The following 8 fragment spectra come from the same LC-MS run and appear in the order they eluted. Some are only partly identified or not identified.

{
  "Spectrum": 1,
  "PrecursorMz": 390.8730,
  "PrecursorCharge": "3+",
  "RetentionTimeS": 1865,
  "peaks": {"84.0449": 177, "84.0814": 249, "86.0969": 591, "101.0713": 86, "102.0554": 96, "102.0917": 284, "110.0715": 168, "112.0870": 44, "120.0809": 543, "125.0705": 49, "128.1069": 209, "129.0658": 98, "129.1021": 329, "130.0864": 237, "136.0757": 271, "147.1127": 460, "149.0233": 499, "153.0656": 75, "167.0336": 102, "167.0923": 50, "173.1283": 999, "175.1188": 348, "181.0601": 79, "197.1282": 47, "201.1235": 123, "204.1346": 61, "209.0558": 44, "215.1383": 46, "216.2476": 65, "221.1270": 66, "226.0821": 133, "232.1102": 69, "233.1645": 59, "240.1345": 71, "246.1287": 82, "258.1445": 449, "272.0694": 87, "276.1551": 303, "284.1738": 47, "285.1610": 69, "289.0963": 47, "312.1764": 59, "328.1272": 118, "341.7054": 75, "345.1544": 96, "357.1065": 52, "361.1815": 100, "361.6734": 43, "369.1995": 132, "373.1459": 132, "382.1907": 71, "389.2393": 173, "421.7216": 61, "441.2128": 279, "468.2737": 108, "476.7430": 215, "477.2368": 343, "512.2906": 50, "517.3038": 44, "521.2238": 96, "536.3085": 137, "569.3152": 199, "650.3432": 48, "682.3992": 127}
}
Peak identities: 175.1188 y1, 369.1995 y2, 569.3152 y4, 285.1610 y4^2, 682.3992 y5, 341.7054 y5^2, 421.7216 y6^2, 201.1235 b2, 276.1551 y4-H2O^2, 476.7430 y7-H2O^2, 477.2368 y7-NH3^2, 173.1283 a2, 84.0449 imm(Q-NH3), 86.0969 imm(L/I), 101.0713 imm(Q), 110.0715 imm(H), 112.0870 imm(R-NH3)
Likeliest peptide: SIQC[+57.0215]LTVH[+57.0215]R, fair
Measured neutral mass: 1169.597 Da

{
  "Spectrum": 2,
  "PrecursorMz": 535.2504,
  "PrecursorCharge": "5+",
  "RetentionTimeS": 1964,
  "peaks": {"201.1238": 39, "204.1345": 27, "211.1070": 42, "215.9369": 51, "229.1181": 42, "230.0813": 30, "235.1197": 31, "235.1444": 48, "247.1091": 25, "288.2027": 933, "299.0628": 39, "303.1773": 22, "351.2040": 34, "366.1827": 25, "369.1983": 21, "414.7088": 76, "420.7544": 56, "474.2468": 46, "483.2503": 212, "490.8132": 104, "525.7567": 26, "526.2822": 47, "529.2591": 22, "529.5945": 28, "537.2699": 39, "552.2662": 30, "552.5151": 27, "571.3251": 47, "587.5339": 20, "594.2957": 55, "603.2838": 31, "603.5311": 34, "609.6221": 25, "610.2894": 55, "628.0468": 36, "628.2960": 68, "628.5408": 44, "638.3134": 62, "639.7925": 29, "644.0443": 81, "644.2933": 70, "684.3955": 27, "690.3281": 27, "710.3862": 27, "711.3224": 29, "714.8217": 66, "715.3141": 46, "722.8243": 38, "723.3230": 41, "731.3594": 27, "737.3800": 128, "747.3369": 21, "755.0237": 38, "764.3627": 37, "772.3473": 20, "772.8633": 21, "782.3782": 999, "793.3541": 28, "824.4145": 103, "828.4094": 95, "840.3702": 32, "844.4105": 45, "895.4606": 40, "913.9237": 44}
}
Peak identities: 303.1773 y3, 594.2957 y5, 731.3594 y6, 366.1827 y6^2, 828.4094 y7, 414.7088 y7^2, 714.8217 y12^2, 764.3627 y13^2, 913.9237 y15^2, 609.6221 y15^3, 690.3281 y18^3, 755.0237 y20^3, 715.3141 b13-NH3^2, 235.1444 a2
Likeliest peptide: VYM[+15.9949]GHGGKPW[+15.9949]VSDFNHPHYQAGR, speculative
Measured neutral mass: 2671.216 Da

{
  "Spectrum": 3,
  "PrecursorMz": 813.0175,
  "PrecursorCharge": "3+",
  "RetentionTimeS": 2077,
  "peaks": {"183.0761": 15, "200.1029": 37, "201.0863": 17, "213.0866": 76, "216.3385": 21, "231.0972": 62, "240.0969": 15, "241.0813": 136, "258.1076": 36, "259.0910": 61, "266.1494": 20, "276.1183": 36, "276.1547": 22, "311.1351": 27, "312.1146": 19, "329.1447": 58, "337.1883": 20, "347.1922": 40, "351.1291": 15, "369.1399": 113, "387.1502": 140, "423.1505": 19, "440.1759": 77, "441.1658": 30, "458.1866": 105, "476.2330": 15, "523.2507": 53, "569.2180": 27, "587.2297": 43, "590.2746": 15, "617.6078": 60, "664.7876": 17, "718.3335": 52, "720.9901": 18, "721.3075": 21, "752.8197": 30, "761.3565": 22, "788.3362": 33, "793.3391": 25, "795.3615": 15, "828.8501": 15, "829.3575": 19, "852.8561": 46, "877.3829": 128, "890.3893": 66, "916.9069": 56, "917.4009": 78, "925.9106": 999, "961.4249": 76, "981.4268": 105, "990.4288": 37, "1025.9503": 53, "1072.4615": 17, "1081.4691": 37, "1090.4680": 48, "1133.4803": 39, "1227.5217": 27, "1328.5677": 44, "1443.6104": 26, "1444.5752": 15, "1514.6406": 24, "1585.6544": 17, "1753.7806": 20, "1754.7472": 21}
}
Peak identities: 276.1547 y2, 347.1922 y3, 476.2330 y4, 590.2746 y5, 718.3335 y6, 890.3893 y8, 961.4249 y9, 1090.4680 y10, 1227.5217 y11, 1328.5677 y12, 664.7876 y12^2, 1443.6104 y13, 1514.6406 y14, 1585.6544 y15, 793.3391 y15^2, 828.8501 y16^2, 1753.7806 y17, 877.3829 y17^2, 925.9106 y18^2, 990.4288 y19^2, 1025.9503 y20^2, 259.0910 b2, 387.1502 b3, 458.1866 b4, 587.2297 b5, 1072.4615 y10-H2O, 916.9069 y18-H2O^2, 917.4009 y18-NH3^2, 241.0813 b2-H2O, 369.1399 b3-H2O, 440.1759 b4-H2O, 441.1658 b4-NH3, 569.2180 b5-H2O, 231.0972 a2, 183.0761 int AE-H2O, 200.1029 int QA, 201.0863 int AE, 240.0969 int EQ-H2O, 258.1076 int EQ, 266.1494 int PPA, 311.1351 int EQA-H2O, 329.1447 int EQA, 337.1883 int PPAA, 523.2507 int PPAAAD, 829.3575 y16^2+i
Likeliest peptide: [+42.0106]-SEQAEPPAAADTHEAGDQNEAEK, good
Modified residues: acetylation on the N-terminus
Intensity explained: 82%
Measured neutral mass: 2436.031 Da
Stretches of unproven order: S1-E2, G16-D17, E22-K23

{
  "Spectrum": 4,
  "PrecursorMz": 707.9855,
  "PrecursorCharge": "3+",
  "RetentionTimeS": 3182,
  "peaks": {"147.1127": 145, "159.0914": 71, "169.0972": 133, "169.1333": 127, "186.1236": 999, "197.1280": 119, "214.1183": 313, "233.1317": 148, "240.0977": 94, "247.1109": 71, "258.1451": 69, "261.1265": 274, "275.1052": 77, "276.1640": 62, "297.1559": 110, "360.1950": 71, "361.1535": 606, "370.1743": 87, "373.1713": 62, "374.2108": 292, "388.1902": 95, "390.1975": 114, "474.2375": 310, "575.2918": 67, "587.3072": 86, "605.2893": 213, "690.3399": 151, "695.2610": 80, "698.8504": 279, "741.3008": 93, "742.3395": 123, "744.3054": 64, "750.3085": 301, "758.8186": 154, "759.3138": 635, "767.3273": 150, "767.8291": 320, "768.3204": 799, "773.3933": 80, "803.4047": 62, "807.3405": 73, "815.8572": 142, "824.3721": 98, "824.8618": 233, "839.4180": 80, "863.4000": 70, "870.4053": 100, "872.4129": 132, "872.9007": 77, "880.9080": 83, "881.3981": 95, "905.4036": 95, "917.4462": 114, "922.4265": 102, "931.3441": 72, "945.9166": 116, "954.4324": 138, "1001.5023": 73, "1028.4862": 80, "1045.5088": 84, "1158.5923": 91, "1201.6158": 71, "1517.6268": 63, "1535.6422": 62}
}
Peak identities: 147.1127 y1, 390.1975 y3, 605.2893 y5, 742.3395 y6, 870.4053 y8, 768.3204 y15^2, 824.8618 y16^2, 881.3981 y17^2, 214.1183 b2, 361.1535 b3, 474.2375 b4, 258.1451 y2-H2O, 373.1713 y3-NH3, 1517.6268 y15-H2O, 759.3138 y15-H2O^2, 815.8572 y16-H2O^2, 945.9166 y18-H2O^2, 297.1559 b3-CH4SO, 186.1236 a2, 169.1333 int PV-CO, 197.1280 int PV, 233.1317 int M[+15.9949]L-CO, 247.1109 int VM[+15.9949], 261.1265 int M[+15.9949]L, 360.1950 int VM[+15.9949]L, 374.2108 int M[+15.9949]LL
Likeliest peptide: NVM[+15.9949]LLPVGSADDGAHSQNEK with an aluminium ion in place of three protons (+23.958 Da); the site is not settled, tentative
Measured neutral mass: 2120.935 Da

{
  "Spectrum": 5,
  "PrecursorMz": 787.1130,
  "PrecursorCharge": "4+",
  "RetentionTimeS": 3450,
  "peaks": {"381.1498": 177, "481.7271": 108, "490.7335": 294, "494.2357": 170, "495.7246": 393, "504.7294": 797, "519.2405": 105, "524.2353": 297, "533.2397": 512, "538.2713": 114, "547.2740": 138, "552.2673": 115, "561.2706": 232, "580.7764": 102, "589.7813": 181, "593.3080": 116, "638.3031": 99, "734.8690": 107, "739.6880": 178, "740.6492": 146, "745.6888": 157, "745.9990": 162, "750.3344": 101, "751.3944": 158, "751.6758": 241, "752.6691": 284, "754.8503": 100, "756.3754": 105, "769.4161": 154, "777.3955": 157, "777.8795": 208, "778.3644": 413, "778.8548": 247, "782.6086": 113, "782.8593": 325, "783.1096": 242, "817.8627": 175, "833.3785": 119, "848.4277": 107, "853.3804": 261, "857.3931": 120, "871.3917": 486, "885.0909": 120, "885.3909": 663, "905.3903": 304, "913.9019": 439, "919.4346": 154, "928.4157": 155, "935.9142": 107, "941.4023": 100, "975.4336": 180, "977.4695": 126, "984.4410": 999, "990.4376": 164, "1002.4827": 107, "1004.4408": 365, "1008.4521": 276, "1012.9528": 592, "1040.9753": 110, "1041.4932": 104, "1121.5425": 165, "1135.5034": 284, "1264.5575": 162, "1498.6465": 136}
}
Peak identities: 919.4346 y7, 1135.5034 y9, 1264.5575 y10, 519.2405 y12^3, 913.9019 y15^2, 1012.9528 y17^2, 754.8503 y26^4, 381.1498 b4, 494.2357 b5, 593.3080 b6, 756.3754 b7, 871.3917 b8, 1008.4521 b9, 504.7294 b9^2, 1121.5425 b10, 561.2706 b10^2, 905.3903 y15-NH3^2, 1004.4408 y17-NH3^2, 853.3804 b8-H2O, 990.4376 b9-H2O, 495.7246 b9-H2O^2, 552.2673 b10-H2O^2, 1498.6465 b26-H2O^2, 782.6086 prec-H2O^4, 782.8593 prec-NH3^4, 783.1096 prec-NH3^4+i
Likeliest peptide: EGGHIVYDHLPTPSSPH[+57.0215]ESENEEC[+57.0215]VRI, speculative; alternatively EGGHIVYDH[+57.0215]LPTPSSPHESENEEC[+57.0215]VRI, speculative
Positional isomers that this scan does not fully resolve.
Measured neutral mass: 3144.423 Da

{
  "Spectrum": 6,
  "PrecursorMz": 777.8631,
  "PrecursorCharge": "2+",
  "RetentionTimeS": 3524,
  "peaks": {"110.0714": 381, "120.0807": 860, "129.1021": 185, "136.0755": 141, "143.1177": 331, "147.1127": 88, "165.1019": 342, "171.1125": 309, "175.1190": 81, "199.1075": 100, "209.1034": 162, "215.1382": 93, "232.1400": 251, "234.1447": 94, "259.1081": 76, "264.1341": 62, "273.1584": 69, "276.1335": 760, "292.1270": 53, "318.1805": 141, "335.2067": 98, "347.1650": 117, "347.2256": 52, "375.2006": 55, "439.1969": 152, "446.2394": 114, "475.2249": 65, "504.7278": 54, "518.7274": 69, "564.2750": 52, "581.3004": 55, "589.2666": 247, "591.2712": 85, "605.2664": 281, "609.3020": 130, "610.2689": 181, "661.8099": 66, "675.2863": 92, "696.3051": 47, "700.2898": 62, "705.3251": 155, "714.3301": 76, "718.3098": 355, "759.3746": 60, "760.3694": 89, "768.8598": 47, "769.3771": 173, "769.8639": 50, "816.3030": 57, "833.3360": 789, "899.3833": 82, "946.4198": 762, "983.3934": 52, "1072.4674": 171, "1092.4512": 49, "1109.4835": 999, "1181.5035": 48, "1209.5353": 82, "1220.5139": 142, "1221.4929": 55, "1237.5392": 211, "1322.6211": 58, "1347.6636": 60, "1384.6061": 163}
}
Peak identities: 175.1190 y1, 347.1650 y2, 475.2249 y3, 589.2666 y4, 718.3098 y5, 833.3360 y6, 946.4198 y7, 1109.4835 y8, 1237.5392 y9, 1384.6061 y10, 171.1125 b2, 318.1805 b3, 446.2394 b4, 609.3020 b5, 816.3030 y6-NH3, 1092.4512 y8-NH3, 1220.5139 y9-NH3, 610.2689 y9-H2O^2, 143.1177 a2, 768.8598 prec-H2O^2, 264.1341 int QY-CO, 276.1335 int FQ, 292.1270 int QY, 375.2006 int VFQ, 439.1969 int FQY, 120.0807 imm(F), 136.0755 imm(Y)
Likeliest peptide: AVFQYIDENQD[+57.0215]R, fair
Measured neutral mass: 1553.712 Da

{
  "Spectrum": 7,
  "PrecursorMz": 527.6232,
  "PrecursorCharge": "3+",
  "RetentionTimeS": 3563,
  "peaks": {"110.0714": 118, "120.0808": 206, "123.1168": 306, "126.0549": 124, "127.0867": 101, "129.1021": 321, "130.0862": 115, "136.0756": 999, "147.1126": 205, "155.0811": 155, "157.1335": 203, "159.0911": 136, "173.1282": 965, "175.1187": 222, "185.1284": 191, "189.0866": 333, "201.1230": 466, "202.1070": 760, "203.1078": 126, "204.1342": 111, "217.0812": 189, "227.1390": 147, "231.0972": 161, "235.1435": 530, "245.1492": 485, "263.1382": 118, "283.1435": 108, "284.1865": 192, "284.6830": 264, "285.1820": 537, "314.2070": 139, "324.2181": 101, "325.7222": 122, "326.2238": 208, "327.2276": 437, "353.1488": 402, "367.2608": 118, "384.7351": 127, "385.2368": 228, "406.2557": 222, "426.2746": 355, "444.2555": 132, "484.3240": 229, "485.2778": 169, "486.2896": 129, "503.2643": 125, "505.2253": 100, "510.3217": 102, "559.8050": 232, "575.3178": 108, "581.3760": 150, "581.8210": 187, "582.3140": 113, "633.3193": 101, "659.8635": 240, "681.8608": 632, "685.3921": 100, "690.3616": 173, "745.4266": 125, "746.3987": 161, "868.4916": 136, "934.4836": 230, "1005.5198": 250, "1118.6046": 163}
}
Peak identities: 147.1126 y1, 204.1342 y2, 505.2253 y4, 633.3193 y5, 746.3987 y6, 934.4836 y8, 1005.5198 y9, 503.2643 y9^2, 1118.6046 y10, 559.8050 y10^2, 659.8635 y12^2, 263.1382 b2, 129.1021 y1-H2O, 130.0862 y1-NH3, 235.1435 a2, 314.2070 int SIL, 136.0756 imm(Y)
Likeliest peptide: VYSILASTLKD[+57.0215]EGK, speculative; alternatively VYSILASTLKDE[+57.0215]GK, speculative
Positional isomers that this scan does not fully resolve.
Measured neutral mass: 1579.848 Da

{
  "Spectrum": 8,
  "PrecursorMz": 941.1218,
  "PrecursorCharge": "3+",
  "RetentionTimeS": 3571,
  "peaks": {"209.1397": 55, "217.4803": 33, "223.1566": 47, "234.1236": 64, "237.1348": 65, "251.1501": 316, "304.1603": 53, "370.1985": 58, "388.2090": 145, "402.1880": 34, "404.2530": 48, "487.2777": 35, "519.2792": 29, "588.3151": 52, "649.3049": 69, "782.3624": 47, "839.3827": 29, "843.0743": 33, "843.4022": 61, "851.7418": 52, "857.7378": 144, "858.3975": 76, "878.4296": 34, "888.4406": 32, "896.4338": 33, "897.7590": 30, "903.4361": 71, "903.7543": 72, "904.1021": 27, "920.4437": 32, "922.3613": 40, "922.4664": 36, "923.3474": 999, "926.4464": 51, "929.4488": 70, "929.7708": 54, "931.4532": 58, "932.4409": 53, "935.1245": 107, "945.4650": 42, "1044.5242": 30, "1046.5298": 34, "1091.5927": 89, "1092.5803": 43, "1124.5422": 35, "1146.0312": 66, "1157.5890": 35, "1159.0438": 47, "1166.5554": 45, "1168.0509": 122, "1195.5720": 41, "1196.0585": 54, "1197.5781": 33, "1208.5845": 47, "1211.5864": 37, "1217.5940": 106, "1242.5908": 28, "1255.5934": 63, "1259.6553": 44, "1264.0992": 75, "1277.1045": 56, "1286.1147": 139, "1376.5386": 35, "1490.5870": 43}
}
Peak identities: 404.2530 y4, 519.2792 y5, 945.4650 y9, 1044.5242 y10, 839.3827 y15^2, 1124.5422 y20^2, 1168.0509 y21^2, 1217.5940 y22^2, 1286.1147 y23^2, 903.4361 y24^3, 251.1501 b2, 388.2090 b3, 487.2777 b4, 649.3049 b11^2, 782.3624 b13^2, 1159.0438 y21-H2O^2, 1208.5845 y22-H2O^2, 1277.1045 y23-H2O^2, 370.1985 b3-H2O, 223.1566 a2, 935.1245 prec-H2O^3
Likeliest peptide: LHHVSSLAWLDEHTLVTTSHDASVK plus a calcium ion in place of two protons (+37.947 Da), site not determined, tentative
Measured neutral mass: 2820.344 Da

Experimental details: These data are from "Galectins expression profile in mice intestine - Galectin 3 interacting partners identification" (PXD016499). This sample is of Mus musculus origin. Sample details: strain: C57BL/6; material: jejunum enterocytes. Enzymatic digestion was performed using trypsin. Ions fragmented via HCD.